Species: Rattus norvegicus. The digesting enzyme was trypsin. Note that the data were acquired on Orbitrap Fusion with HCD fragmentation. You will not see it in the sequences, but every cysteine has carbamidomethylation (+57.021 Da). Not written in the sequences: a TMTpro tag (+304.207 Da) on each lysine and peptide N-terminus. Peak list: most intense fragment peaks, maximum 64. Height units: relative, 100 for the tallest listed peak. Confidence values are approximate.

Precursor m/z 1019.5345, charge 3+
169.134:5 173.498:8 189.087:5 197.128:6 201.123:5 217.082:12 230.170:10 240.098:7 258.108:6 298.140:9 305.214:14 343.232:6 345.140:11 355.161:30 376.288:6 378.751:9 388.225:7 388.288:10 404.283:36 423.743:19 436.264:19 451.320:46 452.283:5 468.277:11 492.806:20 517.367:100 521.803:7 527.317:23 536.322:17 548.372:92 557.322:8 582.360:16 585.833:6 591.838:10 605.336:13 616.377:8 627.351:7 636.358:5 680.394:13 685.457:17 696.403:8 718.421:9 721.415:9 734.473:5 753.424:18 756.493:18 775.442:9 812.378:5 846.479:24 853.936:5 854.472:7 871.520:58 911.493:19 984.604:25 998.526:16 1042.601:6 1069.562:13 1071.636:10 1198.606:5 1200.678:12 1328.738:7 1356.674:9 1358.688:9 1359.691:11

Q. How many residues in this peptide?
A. 25 residues.

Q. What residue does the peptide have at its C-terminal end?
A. It is lysine (K).

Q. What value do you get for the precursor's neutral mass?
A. The neutral mass is 3055.582 Da, from (m/z − 1.00728) × 3.

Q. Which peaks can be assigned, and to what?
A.
- int. ST, 189.09
- int. LS, 201.12
- int. SE, 217.08
- int. EQ-H2O, 240.10
- int. EQ, 258.11
- tag ion, 305.21
- int. SEQ, 345.14
- int. PAAD, 355.16
- a1, 376.29
- b1, 404.28
- y1, 451.32
- b2, 517.37
- y2, 582.36
- b4, 685.46
- y3, 696.40
- y4, 753.42
- b5, 756.49
- y5, 854.47
- b6, 871.52
- y6, 911.49
- b7, 984.60
- y7, 998.53
- y8, 1069.56
- b8, 1071.64
- y9, 1198.61
- b9, 1200.68
- b10, 1328.74
- y11, 1356.67

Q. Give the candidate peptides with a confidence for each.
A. {"VIPAADLSEQISTAGTEASGTGNMK": "99%"}

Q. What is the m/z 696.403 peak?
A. The peak at m/z 696.403 is the ion y3, which here means the last 3 residues (NMK), charge 1+.

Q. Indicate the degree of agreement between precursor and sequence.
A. By calculation the m/z is 1019.5404, which means an error of -5.8 ppm.

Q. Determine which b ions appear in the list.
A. b1, b2, b4, b5, b6, b7, b8, b9 and b10.